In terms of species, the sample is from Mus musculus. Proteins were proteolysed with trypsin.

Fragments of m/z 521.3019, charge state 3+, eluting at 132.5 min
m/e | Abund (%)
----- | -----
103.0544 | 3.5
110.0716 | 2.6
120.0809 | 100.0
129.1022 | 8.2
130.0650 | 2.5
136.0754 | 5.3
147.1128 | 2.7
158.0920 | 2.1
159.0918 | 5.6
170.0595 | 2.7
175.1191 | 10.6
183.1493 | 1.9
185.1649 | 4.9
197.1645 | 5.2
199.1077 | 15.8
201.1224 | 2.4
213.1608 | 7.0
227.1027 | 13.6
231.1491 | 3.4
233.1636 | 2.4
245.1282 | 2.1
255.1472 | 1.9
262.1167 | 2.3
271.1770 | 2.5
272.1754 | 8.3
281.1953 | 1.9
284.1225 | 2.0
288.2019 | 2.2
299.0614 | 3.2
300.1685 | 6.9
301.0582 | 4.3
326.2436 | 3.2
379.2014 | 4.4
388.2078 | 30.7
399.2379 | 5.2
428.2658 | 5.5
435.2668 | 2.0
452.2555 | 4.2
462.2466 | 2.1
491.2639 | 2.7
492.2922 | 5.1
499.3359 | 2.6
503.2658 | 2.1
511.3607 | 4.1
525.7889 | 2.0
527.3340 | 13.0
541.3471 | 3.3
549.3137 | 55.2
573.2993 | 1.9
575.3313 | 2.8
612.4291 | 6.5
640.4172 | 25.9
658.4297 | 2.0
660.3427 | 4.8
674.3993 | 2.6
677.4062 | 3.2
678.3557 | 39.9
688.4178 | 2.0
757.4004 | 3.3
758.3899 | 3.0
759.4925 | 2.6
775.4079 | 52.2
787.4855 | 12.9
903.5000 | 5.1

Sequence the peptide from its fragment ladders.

The precursor ion at m/z 521.3019 carries charge 3+, so its neutral mass is 1560.884 Da.

The y ladder begins at 19.018 (water plus a proton) and is read from the C-terminus:
y1 175.1191: +156.1013 = R
y2 288.2019: +113.0828 = L/I
y3 435.2668: +147.0649 = F
y4 492.2922: +57.0254 = G
y5 549.3137: +57.0215 = G
y6 678.3557: +129.0420 = E
y7 775.4079: +97.0522 = P
From the last y ion to the intact peptide (MH+): 786.48 = an unread stretch

b series, reading in from the N-terminus, initial value a proton (1.007):
b? 428.2658: +427.2585 = an unread stretch
b? 527.3340: +99.0682 = V
b? 640.4172: +113.0832 = L/I
b? 787.4855: +147.0683 = F

The steps fix <427.2585>VLFPEGGFLR, where a mass stands for residues that they leave open. L is written for L/I.

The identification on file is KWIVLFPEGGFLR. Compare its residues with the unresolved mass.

427.2585 = KWI (calculated 427.258)
The whole peptide comes to 1560.882 Da, against 1560.884 measured.

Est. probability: 99%
Identified fragments:
- y1, 175.1191
- y2, 288.2019
- y3, 435.2668
- y4, 492.2922
- y5, 549.3137
- y6, 678.3557
- y7, 775.4079
- y7^2, 388.2078
- b2^2, 158.0920
- b3, 428.2658
- b4, 527.3340
- b5, 640.4172
- b6, 787.4855
- y2-NH3, 271.1770
- y6-H2O, 660.3427
- y7-H2O, 757.4004
- y7-H2O^2, 379.2014
- a4, 499.3359
- a6, 759.4925
- IV-CO internal, 185.1649
- PE-CO internal, 199.1077
- IV internal, 213.1608
- PE internal, 227.1027
- FP internal, 245.1282
- GGF internal, 262.1167
- WI-CO internal, 272.1754
- PEG internal, 284.1225
- WI internal, 300.1685
- IVL internal, 326.2436
- WIV internal, 399.2379
- Imm-F, 120.0809
- Imm-W, 159.0918